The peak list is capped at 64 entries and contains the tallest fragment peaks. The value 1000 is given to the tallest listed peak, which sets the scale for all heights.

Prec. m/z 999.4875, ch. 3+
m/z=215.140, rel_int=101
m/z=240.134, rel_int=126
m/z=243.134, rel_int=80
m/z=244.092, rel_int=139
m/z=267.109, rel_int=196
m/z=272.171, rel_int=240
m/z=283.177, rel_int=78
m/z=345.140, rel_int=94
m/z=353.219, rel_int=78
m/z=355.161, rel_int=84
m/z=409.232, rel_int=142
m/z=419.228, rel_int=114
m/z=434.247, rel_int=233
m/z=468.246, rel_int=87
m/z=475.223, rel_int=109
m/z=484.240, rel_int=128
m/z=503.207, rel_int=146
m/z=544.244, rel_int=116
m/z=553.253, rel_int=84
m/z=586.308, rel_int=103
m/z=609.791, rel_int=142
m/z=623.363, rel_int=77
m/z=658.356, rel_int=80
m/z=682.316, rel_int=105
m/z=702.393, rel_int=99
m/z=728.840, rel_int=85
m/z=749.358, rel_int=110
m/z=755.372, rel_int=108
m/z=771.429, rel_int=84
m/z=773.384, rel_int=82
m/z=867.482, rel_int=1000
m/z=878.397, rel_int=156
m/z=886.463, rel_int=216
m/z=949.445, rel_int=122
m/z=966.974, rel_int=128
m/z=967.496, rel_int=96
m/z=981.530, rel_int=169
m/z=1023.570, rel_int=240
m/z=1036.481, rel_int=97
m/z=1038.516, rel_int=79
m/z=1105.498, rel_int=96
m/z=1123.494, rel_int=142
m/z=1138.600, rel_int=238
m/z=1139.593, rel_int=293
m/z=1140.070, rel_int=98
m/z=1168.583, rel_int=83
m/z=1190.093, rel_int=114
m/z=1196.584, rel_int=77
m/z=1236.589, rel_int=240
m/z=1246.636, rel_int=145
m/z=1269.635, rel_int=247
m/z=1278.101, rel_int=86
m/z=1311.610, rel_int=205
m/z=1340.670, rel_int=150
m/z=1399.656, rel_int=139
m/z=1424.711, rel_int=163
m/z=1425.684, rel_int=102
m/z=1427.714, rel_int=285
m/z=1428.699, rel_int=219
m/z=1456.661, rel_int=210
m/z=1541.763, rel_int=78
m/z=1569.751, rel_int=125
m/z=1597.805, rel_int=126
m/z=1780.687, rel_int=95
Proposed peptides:
1) RNDSIYEASSLYGISAMDGVPFTLHPR: confident
PTMs: none
Theoretical neutral mass: 2995.4498 Da
Precursor mass error: -3.0 ppm
Bond coverage: 17 of 26
Source protein: Multivesicular body subunit 12A (MVB12A, Q96EY5)
Position in protein: 199-225
Species: Homo sapiens
Fragment assignments:
m/z=215.140, rel_int=101, label=internal-TL
m/z=240.134, rel_int=126, label=unassigned
m/z=243.134, rel_int=80, label=unassigned
m/z=244.092, rel_int=139, label=unassigned
m/z=267.109, rel_int=196, label=unassigned
m/z=272.171, rel_int=240, label=y2
m/z=283.177, rel_int=78, label=unassigned
m/z=345.140, rel_int=94, label=unassigned
m/z=353.219, rel_int=78, label=unassigned
m/z=355.161, rel_int=84, label=unassigned
m/z=409.232, rel_int=142, label=y3
m/z=419.228, rel_int=114, label=unassigned
m/z=434.247, rel_int=233, label=y7²⁺
m/z=468.246, rel_int=87, label=unassigned
m/z=475.223, rel_int=109, label=b8²⁺
m/z=484.240, rel_int=128, label=unassigned
m/z=503.207, rel_int=146, label=unassigned
m/z=544.244, rel_int=116, label=unassigned
m/z=553.253, rel_int=84, label=b10-H2O²⁺
m/z=586.308, rel_int=103, label=unassigned
m/z=609.791, rel_int=142, label=b11-H2O²⁺
m/z=623.363, rel_int=77, label=y5
m/z=658.356, rel_int=80, label=unassigned
m/z=682.316, rel_int=105, label=unassigned
m/z=702.393, rel_int=99, label=unassigned
m/z=728.840, rel_int=85, label=b13²⁺
m/z=749.358, rel_int=110, label=b6
m/z=755.372, rel_int=108, label=unassigned
m/z=771.429, rel_int=84, label=unassigned
m/z=773.384, rel_int=82, label=unassigned
m/z=867.482, rel_int=1000, label=y7
m/z=878.397, rel_int=156, label=b7
m/z=886.463, rel_int=216, label=unassigned
m/z=949.445, rel_int=122, label=b8
m/z=966.974, rel_int=128, label=unassigned
m/z=967.496, rel_int=96, label=unassigned
m/z=981.530, rel_int=169, label=unassigned
m/z=1023.570, rel_int=240, label=y9
m/z=1036.481, rel_int=97, label=b9
m/z=1038.516, rel_int=79, label=unassigned
m/z=1105.498, rel_int=96, label=b10-H2O
m/z=1123.494, rel_int=142, label=b10
m/z=1138.600, rel_int=238, label=y10
m/z=1139.593, rel_int=293, label=unassigned
m/z=1140.070, rel_int=98, label=unassigned
m/z=1168.583, rel_int=83, label=unassigned
m/z=1190.093, rel_int=114, label=unassigned
m/z=1196.584, rel_int=77, label=unassigned
m/z=1236.589, rel_int=240, label=b11
m/z=1246.636, rel_int=145, label=unassigned
m/z=1269.635, rel_int=247, label=y11
m/z=1278.101, rel_int=86, label=unassigned
m/z=1311.610, rel_int=205, label=unassigned
m/z=1340.670, rel_int=150, label=y12
m/z=1399.656, rel_int=139, label=b12
m/z=1424.711, rel_int=163, label=unassigned
m/z=1425.684, rel_int=102, label=unassigned
m/z=1427.714, rel_int=285, label=y13
m/z=1428.699, rel_int=219, label=unassigned
m/z=1456.661, rel_int=210, label=b13
m/z=1541.763, rel_int=78, label=a14
m/z=1569.751, rel_int=125, label=b14
m/z=1597.805, rel_int=126, label=y15
m/z=1780.687, rel_int=95, label=unassigned

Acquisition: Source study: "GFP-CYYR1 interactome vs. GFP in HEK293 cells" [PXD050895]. Sample species: Homo sapiens. Conditions of this sample: strain: HEK293; material: cell lysate; extract: GFP-Trap affinity pull-down. Protein digestion was performed with trypsin. Fragmentation by HCD; spectra measured on Q Exactive HF-X.